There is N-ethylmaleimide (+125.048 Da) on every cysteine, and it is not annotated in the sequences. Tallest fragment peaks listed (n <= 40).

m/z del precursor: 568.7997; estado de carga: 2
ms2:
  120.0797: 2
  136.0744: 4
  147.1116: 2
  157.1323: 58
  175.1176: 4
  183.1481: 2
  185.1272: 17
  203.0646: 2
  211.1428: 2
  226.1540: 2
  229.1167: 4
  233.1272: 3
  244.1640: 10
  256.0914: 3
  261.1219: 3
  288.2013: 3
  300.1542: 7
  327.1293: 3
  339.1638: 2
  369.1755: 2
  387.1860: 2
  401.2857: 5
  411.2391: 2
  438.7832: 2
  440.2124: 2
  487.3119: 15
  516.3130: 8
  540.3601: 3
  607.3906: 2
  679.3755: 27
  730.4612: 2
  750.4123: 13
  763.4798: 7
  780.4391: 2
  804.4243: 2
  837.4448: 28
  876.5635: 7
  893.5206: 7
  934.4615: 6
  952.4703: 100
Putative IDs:
1) AIDSAYDIIR, 0.99
Modifications: none
Formula: C50H81N13O17
Calculated monoisotopic mass: 1135.5873 Da
Matched intensity: 78%
Backbone bonds with an ion: 8 of 9
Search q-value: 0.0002
Specificity: one end was not made by the enzyme
Marked peaks: 952.4703 (y8), 157.1323 (a2), 837.4448 (y7), 679.3755 (y5), 185.1272 (b2), 750.4123 (y6), 516.3130 (y4), 300.1542 (b3), 934.4615 (y8-H2O), 401.2857 (y3), 175.1176 (y1), 229.1167 (internal ID), 136.0744 (Imm-Y), 288.2013 (y2), 440.2124 (b5-H2O), 203.0646 (internal DS), 387.1860 (b4), 369.1755 (b4-H2O)

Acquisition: The study covers Yarrowia lipolytica and Rhodotorula toruloides. Protein cleavage by trypsin. Note that fragmentation was by HCD.